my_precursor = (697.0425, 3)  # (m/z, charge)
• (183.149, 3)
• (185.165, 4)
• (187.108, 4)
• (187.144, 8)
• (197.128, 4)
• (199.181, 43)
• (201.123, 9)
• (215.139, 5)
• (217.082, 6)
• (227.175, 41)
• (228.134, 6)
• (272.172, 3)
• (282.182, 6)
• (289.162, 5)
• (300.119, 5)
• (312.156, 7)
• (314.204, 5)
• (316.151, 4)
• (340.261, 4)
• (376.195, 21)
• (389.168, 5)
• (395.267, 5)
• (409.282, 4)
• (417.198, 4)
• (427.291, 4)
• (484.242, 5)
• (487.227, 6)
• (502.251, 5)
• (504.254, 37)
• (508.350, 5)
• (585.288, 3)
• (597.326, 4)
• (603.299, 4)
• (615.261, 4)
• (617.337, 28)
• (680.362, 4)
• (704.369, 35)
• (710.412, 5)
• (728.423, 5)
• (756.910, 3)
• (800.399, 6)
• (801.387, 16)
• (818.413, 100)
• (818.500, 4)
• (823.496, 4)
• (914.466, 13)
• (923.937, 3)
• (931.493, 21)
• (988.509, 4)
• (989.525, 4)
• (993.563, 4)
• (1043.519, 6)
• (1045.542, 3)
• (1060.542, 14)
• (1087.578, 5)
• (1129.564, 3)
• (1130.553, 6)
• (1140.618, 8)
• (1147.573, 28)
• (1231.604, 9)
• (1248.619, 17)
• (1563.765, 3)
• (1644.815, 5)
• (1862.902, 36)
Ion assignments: 289.162 [y2] | 376.195 [y3] | 504.254 [y4] | 617.337 [y5] | 704.369 [y6] | 818.413 [y7] | 931.493 [y8] | 1060.542 [y9] | 1147.573 [y10] | 1248.619 [y11] | 1563.765 [y14] | 227.175 [b2] | 340.261 [b3] | 427.291 [b4] | 728.423 [b7] | 487.227 [y4-NH3] | 800.399 [y7-H2O] | 801.387 [y7-NH3] | 914.466 [y8-NH3] | 1043.519 [y9-NH3] | 1129.564 [y10-H2O] | 1130.553 [y10-NH3] | 1231.604 [y11-NH3] | 1644.815 [y15-H2O] | 409.282 [b4-H2O] | 508.350 [b5-H2O] | 710.412 [b7-H2O] | 823.496 [b8-H2O] | 1140.618 [b11-H2O] | 199.181 [a2] | 187.108 [int SV] | 187.144 [int LT-CO] | 197.128 [int LT-H2O] | 201.123 [int IS] | 215.139 [int LT] | 217.082 [int SE] | 228.134 [int IN] | 316.151 [int SDL] | 389.168 [int SVSD] | 417.198 [int SDLT]
Peptide: LLISVSDLTSEINSLQSNR (confident)
Elemental formula: C88H153N25O33; Calculated monoisotopic mass: 2088.1063 Da; Mass error: -0.3 ppm; Bonds covered: 15 of 18; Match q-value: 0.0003; Species: Saccharomyces cerevisiae; Neutral mass: 2088.106 Da; Order not fixed by the main ion series: S6-D7, N18-R19

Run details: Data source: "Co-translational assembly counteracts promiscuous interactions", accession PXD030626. The sample was sourced from Saccharomyces cerevisiae. Protein digestion was performed with trypsin. Instrument = Orbitrap Fusion Lumos. Charge deconvolution was applied to those fragments whose charge was readable.